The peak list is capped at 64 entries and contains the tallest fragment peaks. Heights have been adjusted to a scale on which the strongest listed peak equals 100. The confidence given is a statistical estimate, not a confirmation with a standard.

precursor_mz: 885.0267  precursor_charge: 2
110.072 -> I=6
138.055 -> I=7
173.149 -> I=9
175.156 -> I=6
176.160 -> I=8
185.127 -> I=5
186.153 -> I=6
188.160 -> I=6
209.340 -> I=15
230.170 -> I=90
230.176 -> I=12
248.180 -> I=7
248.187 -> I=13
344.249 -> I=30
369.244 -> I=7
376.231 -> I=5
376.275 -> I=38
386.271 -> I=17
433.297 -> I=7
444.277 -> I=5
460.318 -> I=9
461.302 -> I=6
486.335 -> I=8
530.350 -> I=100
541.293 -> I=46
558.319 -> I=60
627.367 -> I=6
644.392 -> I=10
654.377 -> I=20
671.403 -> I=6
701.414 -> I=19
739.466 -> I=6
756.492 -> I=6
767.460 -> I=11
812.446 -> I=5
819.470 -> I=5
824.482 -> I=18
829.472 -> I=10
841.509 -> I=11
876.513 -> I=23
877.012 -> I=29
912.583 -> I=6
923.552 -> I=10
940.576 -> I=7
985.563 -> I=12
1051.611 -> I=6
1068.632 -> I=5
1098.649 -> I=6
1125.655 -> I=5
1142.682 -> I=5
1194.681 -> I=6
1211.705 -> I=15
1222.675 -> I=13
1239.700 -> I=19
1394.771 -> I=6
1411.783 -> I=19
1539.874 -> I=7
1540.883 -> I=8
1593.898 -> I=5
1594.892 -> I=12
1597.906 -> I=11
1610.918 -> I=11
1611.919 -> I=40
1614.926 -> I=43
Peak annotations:
tag ion: 230.170
y1: 376.275
b1: 386.271
y2: 433.297
y3: 530.350
b3-NH3: 541.293
b3: 558.319
y4-NH3: 627.367
y4: 644.392
b4-NH3: 654.377
b4: 671.403
y5: 701.414
b5-NH3: 767.460
y6-NH3: 812.446
b6-NH3: 824.482
y6: 829.472
b6: 841.509
parent-NH3++: 876.513
parent-NH3++ M+1: 877.012
a7: 912.583
b7-NH3: 923.552
b7: 940.576
y8: 985.563
b8-NH3: 1051.611
b8: 1068.632
y9: 1098.649
b9: 1125.655
a10: 1211.705
b10-NH3: 1222.675
b10: 1239.700
Proposed peptide: [+229.1629]-RGDIIGVQGNPGK[+229.1629] 0.99
Matched intensity: 64% | Backbone bonds with an ion: 11 of 12 | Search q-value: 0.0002 | Taxon: Homo sapiens | Precursor neutral mass: 1768.039 Da | Residues the ladder does not order: G2-D3

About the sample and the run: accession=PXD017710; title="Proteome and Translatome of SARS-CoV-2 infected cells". Species of origin: Homo sapiens. Conditions of this sample: run type: fraction series; material: cells; fraction: 5. Digestion: trypsin. Acquired on Q Exactive HF with HCD.